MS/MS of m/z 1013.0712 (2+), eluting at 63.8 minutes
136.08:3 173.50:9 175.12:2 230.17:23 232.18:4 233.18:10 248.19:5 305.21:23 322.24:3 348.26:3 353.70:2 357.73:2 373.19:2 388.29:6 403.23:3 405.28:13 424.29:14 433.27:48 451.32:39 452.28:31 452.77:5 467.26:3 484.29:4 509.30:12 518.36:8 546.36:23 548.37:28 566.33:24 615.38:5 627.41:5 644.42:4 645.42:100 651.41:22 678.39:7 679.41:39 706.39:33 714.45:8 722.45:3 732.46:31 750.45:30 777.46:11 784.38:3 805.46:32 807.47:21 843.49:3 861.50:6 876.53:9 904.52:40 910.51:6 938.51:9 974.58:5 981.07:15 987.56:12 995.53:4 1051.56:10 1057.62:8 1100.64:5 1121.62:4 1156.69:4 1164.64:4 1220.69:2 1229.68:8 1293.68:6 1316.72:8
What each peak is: 305.21 (tag ion), 373.19 (int(IC[Carbamidomethyl]V)), 405.28 (a1), 433.27 (b1), 451.32 (y1), 518.36 (a2), 546.36 (b2), 548.37 (y2), 627.41 (y3-18), 645.42 (y3), 678.39 (a3), 706.39 (b3), 714.45 (y4-18), 732.46 (y4), 777.46 (a4), 805.46 (b4), 843.49 (y5-18), 861.50 (y5), 876.53 (a5), 904.52 (b5), 974.58 (y6), 981.07 (parent-64^2+), 987.56 (b6-64), 1051.56 (b6), 1057.62 (y7-64), 1100.64 (b7-64), 1121.62 (y7), 1156.69 (y8-64), 1164.64 (b7), 1220.69 (y8), 1229.68 (b8-64), 1293.68 (b8), 1316.72 (b9-64)
Match: [TMTpro]-QIC[Carbamidomethyl]VVM[Oxidation]LESPPK[TMTpro] (0.99)
Modified residues: a TMTpro tag on the N-terminus, carbamidomethylation on C3, oxidation on M6 and a TMTpro tag on K12
Calculated mass: 2024.1296 Da
Precursor error: -0.8 ppm
Matched intensity: 64%
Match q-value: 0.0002
Observed mass: 2024.128 Da

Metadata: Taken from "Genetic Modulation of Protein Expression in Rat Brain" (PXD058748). Organism of origin: Rattus norvegicus. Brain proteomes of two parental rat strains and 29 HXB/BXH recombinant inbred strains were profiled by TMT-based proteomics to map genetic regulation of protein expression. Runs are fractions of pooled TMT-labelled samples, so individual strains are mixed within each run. Sample conditions: material: whole brain. Protein digestion was performed with trypsin. The instrument was Orbitrap Fusion, and the fragmentation method was HCD.